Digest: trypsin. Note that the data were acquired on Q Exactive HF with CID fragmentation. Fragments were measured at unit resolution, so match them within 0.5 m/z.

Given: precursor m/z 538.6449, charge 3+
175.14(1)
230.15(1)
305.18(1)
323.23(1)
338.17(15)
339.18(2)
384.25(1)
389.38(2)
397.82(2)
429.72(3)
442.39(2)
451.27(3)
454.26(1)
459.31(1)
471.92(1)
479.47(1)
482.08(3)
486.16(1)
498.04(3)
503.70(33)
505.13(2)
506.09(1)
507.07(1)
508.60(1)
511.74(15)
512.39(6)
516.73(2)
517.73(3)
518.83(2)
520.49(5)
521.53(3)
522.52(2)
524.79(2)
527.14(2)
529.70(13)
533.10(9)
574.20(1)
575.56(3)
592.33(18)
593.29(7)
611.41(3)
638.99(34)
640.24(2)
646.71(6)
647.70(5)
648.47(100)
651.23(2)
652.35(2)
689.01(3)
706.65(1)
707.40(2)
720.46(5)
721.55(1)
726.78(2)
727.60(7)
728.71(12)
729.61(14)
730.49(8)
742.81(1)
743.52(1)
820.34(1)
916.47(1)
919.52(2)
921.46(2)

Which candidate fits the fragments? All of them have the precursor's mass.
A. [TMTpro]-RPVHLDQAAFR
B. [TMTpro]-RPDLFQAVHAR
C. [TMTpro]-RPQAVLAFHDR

A, peptide [TMTpro]-RPVHLDQAAFR. Tally of matched b and y ions: 12 for A, 3 for B and 6 for C.

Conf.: secure, 99%
Peak identities:
592.33 → y5
511.74 → b6++
593.29 → y5 M+1
720.46 → b10++
611.41 → b8++